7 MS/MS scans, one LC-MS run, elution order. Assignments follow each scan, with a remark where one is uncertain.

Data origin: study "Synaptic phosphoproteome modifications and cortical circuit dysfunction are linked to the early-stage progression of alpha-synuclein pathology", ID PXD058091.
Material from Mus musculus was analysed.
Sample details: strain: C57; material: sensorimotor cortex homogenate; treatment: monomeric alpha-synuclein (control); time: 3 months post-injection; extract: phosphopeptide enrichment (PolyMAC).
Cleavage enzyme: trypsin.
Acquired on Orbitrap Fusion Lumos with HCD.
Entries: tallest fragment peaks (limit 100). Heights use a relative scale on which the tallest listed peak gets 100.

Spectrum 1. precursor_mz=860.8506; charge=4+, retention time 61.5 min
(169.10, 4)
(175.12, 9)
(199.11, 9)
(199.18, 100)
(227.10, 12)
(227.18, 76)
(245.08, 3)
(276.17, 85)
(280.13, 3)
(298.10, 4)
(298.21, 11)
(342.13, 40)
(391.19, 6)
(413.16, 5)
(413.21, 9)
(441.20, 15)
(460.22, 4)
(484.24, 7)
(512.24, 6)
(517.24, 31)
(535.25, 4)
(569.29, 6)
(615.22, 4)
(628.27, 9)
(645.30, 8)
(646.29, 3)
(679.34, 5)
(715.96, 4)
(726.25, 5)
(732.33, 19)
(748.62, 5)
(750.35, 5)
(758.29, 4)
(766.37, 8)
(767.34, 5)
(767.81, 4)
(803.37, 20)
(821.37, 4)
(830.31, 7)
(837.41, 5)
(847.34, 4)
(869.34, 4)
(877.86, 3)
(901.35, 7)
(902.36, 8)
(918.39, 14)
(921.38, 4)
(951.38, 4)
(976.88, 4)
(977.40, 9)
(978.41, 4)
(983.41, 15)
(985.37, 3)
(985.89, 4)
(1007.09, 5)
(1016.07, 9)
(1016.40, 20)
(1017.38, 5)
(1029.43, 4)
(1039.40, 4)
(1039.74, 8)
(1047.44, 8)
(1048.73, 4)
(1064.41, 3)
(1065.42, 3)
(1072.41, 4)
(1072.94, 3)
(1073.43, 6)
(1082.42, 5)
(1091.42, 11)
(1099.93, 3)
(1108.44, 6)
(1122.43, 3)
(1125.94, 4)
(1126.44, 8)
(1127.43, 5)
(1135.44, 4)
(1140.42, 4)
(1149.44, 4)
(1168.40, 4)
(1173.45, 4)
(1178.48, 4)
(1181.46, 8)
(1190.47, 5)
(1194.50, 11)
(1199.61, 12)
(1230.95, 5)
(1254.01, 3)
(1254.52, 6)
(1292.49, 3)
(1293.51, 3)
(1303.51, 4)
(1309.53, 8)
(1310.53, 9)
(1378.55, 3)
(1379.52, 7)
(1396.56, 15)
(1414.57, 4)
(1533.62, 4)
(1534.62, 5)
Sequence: LLAPEDVKQS(ph)PDEFC(cam)HSDFEDASQGS(ph)DTR (0.98)
Intensity explained: 64%; Species: Mus musculus
Peak annotations:
a2 199.18
y2 276.17
b2 227.18
internal PED 342.13
y5-H3PO4 517.24
y8-H3PO4 803.37
y7-H3PO4 732.33
internal PEDV 441.20
y13-H3PO4 1396.56
y9-H3PO4 918.39
internal PE 227.10
y11-H3PO4 1194.50
b3 298.21
y19-H3PO4++ 1091.42
y1 175.12
y12-H3PO4 isotope 1310.53
internal PE-CO 199.11
y12-H3PO4 1309.53
y8 isotope 902.36
y10-H3PO4 1047.44
y6-H3PO4 645.30
y8 901.35
y7 830.31
internal PEDVK 569.29
y3 391.19
y6-NH3 726.25
y14-H3PO4 isotope 1534.62
b26+++ 1017.38
internal AP 169.10
b21+++ 847.34
y19++ 1140.42
y4-H3PO4 460.22
y14-H3PO4 1533.62
y5 615.22
internal C(cam)H 298.10
y11 1292.49
internal ED 245.08
y17-H3PO4++ 985.37

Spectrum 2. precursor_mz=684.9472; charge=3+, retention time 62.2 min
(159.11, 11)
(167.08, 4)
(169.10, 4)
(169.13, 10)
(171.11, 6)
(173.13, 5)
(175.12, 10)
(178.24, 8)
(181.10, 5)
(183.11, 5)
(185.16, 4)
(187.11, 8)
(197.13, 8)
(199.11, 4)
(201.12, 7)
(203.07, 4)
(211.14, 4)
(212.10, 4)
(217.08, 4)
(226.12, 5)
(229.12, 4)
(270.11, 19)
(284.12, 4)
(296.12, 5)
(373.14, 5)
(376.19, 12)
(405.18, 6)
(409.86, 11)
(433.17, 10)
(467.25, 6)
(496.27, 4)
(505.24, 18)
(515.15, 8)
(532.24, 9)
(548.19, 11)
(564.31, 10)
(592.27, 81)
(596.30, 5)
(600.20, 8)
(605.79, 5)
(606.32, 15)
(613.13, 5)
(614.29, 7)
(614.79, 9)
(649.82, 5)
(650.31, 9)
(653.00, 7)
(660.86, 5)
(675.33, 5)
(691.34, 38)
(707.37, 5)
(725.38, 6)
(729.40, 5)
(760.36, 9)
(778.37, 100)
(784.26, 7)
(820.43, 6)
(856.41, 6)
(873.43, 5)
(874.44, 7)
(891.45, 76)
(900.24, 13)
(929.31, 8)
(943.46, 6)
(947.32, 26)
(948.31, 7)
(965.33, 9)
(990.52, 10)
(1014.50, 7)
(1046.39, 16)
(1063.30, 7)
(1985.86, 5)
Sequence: DSS(ph)TC(cam)PGDYVLSVSENSR (0.65); DSST(ph)C(cam)PGDYVLSVSENSR (0.25); DS(ph)STC(cam)PGDYVLSVSENSR (0.05)
Localization is not certain.
Species: Mus musculus
Peak annotations under the best match:
y7 778.37
y5 592.27
y8 891.45
y6 691.34
internal PGD 270.11
y4 505.24
b8 900.24
y3 376.19
internal SV-CO 159.11
y1 175.12
y9 990.52
internal PGDY 433.17
b9-H3PO4 965.33
y7-H2O 760.36
internal SV 187.11
b9 1063.30
internal LS 201.12
y8-NH3 874.44
y8-H2O 873.43
b5-H2O 613.13
internal LS-H2O 183.11
internal LS-CO 173.13
b4-H3PO4 373.14
internal SV-H2O 169.10
internal SE 217.08
b2 203.07

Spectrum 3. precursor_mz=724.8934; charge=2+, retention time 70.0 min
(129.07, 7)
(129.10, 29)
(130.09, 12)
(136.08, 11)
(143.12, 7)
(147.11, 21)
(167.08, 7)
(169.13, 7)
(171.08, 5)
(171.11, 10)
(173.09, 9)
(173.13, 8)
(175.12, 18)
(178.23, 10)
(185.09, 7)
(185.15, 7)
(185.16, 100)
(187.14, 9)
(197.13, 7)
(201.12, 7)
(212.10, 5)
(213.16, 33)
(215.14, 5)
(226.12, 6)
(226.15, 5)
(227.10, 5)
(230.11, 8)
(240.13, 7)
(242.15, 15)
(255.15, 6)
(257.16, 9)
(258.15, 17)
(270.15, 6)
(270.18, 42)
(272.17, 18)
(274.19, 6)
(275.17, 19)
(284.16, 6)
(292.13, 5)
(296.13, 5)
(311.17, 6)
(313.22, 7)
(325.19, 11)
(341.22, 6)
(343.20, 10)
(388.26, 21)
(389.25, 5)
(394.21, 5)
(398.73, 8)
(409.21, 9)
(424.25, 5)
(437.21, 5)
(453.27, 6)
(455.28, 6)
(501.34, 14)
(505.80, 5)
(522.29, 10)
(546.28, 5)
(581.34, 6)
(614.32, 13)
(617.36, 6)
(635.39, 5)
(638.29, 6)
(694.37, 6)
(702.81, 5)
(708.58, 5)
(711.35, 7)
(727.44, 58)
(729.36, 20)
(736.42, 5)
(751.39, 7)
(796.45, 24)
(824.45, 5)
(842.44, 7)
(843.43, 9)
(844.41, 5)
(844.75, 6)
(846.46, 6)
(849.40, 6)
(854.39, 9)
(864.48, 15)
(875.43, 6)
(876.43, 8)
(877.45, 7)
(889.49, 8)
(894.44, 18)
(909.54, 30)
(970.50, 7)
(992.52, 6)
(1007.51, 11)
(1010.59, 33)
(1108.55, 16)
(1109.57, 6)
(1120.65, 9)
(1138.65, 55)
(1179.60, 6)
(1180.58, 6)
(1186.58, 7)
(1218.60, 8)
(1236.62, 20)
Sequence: VLGATLS(ph)PELIQK (0.99)
Intensity explained: 61%; Species: Mus musculus
Peak annotations:
a2 185.16
y6 727.44
y11-H3PO4 1138.65
b3 270.18
b2 213.16
y9-H3PO4 1010.59
y8-H3PO4 909.54
y1-H2O 129.10
y7-H3PO4 796.45
y3 388.26
y1 147.11
y11 1236.62
y2 275.17
y7 894.44
y2-NH3 258.15
internal IQ 242.15
y4 501.34
y1-NH3 130.09
y8 1007.51
internal LGAT 343.20
internal LG 171.11
y2-H2O 257.16
internal AT 173.09
internal TL-CO 187.14
y7-H3PO4++ 398.73
y7-H2O 876.43
internal GAT 230.11
a4 313.22
internal TL-H2O 197.13
internal LG-CO 143.12
internal GA 129.07
y10 1179.60
b4 341.22
y8-H3PO4++ 455.28
internal PELI 453.27
b5-H2O 424.25
y9-H3PO4++ 505.80
internal PE 227.10
internal TL 215.14
internal GAT-H2O 212.10

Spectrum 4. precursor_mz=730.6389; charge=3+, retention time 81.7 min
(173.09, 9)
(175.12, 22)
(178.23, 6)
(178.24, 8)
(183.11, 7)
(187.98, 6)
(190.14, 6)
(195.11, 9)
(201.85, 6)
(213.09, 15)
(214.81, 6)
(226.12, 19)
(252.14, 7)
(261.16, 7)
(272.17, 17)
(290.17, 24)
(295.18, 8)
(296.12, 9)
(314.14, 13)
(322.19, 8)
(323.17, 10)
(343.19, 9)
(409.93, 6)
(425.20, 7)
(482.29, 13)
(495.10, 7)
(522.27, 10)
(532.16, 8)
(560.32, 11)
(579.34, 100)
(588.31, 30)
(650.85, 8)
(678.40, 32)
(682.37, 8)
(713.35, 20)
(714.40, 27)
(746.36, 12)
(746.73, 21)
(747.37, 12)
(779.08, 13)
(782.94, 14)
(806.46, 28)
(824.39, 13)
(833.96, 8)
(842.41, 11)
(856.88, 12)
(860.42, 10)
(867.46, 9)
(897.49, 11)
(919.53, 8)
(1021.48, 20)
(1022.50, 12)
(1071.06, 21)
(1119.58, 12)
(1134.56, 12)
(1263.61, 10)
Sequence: YS(ph)FDGDYGALFQSHSYPR (0.80); Y(ph)SFDGDYGALFQSHSYPR (0.10)
Localization is not certain.
Species: Mus musculus
Peak annotations under the best match:
y1 175.12
y8 1021.48
y12++ 713.35
y2 272.17
y6 746.36
y15++ 856.88
y9 1134.56
y4 522.27

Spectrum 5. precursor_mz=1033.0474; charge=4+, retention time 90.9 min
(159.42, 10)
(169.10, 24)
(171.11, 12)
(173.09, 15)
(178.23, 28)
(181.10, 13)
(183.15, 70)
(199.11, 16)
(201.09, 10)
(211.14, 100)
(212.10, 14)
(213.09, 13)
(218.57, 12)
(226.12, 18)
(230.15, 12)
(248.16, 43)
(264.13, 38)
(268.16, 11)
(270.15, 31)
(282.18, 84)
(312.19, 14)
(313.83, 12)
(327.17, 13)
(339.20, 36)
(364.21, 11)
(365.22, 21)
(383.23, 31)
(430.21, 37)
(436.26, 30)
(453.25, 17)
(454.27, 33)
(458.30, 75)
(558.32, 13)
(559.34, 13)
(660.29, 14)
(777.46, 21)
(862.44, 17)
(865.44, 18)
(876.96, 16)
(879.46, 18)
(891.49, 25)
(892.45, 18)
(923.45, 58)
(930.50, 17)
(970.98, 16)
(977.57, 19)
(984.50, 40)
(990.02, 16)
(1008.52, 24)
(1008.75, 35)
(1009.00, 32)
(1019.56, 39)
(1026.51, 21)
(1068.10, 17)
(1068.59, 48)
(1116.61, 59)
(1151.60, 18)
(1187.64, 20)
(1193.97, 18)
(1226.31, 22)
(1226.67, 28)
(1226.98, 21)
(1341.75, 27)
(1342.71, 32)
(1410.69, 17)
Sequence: TAPLAPLQNGPS(ph)LASKPSSPPPPQQFVVQHSLFATPITK (0.30); TAPLAPLQNGPSLASKPSS(ph)PPPPQQFVVQHSLFATPITK (0.30); TAPLAPLQNGPSLAS(ph)KPSSPPPPQQFVVQHSLFATPITK (0.20); TAPLAPLQNGPSLASKPS(ph)SPPPPQQFVVQHSLFATPITK (0.10)
Localization is not certain.
Species: Mus musculus
Peak annotations under the best match:
internal APL 282.18
y4 458.30
y20++ 1116.61
y2 248.16
y18++ 1019.56
internal PLQ 339.20
b5 454.27
b4 383.23
b3 270.15
b5-H2O 436.26
y12 1341.75
b4-H2O 365.22
y7 777.46
y9 977.57
y21-NH3++ 1151.60
y26+++ 930.50
b17++ 862.44
internal PLQN 453.25
y19++ 1068.10
y37++++ 990.02
b2 173.09
internal TPI 312.19
y5 559.34
y2-H2O 230.15

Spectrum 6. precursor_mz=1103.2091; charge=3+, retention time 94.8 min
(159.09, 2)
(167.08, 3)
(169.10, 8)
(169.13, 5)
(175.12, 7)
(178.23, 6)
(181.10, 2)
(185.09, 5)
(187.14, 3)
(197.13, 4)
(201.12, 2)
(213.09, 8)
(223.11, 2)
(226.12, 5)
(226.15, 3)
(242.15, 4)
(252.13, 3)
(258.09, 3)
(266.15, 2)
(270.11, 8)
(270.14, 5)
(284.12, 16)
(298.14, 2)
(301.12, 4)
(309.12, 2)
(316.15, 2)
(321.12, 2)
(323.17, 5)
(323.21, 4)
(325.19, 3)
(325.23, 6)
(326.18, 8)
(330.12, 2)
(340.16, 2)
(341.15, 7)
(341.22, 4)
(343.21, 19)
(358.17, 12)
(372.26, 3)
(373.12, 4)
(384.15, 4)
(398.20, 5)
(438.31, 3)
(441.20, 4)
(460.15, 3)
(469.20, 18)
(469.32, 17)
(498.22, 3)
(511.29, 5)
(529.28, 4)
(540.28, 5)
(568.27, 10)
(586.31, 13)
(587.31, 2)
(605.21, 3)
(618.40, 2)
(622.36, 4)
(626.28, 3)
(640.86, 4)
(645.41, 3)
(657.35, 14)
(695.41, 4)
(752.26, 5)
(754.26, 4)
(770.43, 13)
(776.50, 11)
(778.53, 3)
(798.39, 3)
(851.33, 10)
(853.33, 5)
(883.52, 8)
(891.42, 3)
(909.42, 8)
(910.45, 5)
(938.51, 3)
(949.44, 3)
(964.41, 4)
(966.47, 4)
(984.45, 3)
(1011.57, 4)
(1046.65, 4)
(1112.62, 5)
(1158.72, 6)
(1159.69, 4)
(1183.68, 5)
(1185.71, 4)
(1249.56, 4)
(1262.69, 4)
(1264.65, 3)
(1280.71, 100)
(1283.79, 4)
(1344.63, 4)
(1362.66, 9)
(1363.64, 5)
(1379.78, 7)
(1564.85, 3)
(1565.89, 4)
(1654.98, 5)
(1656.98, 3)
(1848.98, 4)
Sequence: TLDGEAGS(ph)PVGPDALPADGQVPATQLLAGWPAR (0.60); T(ph)LDGEAGSPVGPDALPADGQVPATQLLAGWPAR (0.35)
Localization is not certain.
Species: Mus musculus
Peak annotations under the best match:
y12 1280.71
y3 343.21
internal PADGQ 469.20
internal PDA 284.12
y6 657.35
y5 586.31
y7 770.43
internal PADGQV 568.27
b15-H3PO4 1362.66
internal GPD 270.11
y3-NH3 326.18
b10-H3PO4 909.42
internal PD 213.09
y8 883.52
internal PA 169.10
internal GPDA 341.15
y1 175.12
y13 1379.78
y10 1112.62
y11 1183.68
internal PATQ 398.20
internal PATQL 511.29
internal PD-CO 185.09
internal PAT 270.14
b2-H2O 197.13
b11-H3PO4 966.47
y12-H2O 1262.69
y4 529.28
b14-H3PO4 1249.56
internal DGQ 301.12
internal QL 242.15
y9 1011.57
y12++ 640.86
y15 1564.85
internal PAT-H2O 252.13
b5-H2O 498.22
internal QVP 325.19
a2 187.14
b7-H2O 626.28
immonium W 159.09

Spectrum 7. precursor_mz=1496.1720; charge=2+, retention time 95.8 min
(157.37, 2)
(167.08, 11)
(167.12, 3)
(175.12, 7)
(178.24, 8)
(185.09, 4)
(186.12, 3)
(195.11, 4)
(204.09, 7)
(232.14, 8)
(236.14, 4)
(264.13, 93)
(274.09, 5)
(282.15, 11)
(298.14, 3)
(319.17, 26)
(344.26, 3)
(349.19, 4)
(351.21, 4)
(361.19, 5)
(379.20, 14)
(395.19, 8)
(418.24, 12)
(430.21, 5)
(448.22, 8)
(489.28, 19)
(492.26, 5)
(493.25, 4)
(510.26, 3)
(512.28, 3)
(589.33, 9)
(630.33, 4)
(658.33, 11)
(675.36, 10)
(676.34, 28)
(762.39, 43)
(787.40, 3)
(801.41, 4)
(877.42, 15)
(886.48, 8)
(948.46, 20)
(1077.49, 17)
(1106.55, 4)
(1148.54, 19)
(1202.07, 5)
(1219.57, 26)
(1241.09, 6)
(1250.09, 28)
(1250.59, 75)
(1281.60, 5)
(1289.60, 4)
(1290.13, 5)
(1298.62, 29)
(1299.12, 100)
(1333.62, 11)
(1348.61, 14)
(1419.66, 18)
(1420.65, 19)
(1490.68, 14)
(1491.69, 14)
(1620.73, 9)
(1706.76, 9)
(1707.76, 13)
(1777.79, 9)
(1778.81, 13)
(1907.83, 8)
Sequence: LDSPPPS(ph)PITEASEAAEAAEADSWAVSGR (0.70); LDS(ph)PPPSPITEASEAAEAAEADSWAVSGR (0.20); LDSPPPSPIT(ph)EASEAAEAAEADSWAVSGR (0.05)
Localization is not certain.
Species: Mus musculus
Peak annotations under the best match:
internal SPP-H2O 264.13
y7 762.39
b7-H3PO4 676.34
y3 319.17
y12 1219.57
y9 948.46
y14 isotope 1420.65
y11 1148.54
y5 489.28
y14 1419.66
y10 1077.49
y8 877.42
y13 1348.61
y15 1490.68
y15 isotope 1491.69
internal SPPP 379.20
y17 isotope 1707.76
y4 418.24
internal SPP 282.15
y6-NH3 658.33
y6 675.36
y17 1706.76
y18 1777.79
b4-H2O 395.19
y2 232.14
y1 175.12
y25-H3PO4++ 1241.09
y26-H3PO4++ 1289.60
b3-H2O 298.14
b5 510.26